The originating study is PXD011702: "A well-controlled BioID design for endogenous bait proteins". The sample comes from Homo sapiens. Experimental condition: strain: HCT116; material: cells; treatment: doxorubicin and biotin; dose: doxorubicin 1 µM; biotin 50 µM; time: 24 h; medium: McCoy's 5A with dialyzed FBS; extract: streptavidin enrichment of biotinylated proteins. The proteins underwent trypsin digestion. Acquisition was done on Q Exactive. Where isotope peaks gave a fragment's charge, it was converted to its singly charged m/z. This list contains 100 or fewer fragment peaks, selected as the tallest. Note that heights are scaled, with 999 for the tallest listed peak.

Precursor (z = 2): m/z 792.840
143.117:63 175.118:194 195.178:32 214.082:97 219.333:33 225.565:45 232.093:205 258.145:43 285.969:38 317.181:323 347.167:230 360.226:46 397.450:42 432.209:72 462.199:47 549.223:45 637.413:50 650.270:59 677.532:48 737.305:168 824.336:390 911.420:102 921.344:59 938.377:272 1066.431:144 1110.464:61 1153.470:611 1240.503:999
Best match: SSGISSQNSSTSDGDR
Match probability: 0.99
Modifications: none
Chemical formula: C58H97N21O31
Share of listed intensity explained: 79%
Cleavages seen: 11 of 15
Observed mass: 1583.665 Da
Ions assigned: [(175.118, "y1"), (214.082, "b3-H2O"), (232.093, "b3"), (258.145, "SGI internal"), (347.167, "y3"), (432.209, "b5"), (549.223, "y5"), (650.270, "y6"), (737.305, "y7"), (824.336, "y8"), (921.344, "y9-NH3"), (938.377, "y9"), (1066.431, "y10"), (1153.470, "y11"), (1240.503, "y12")]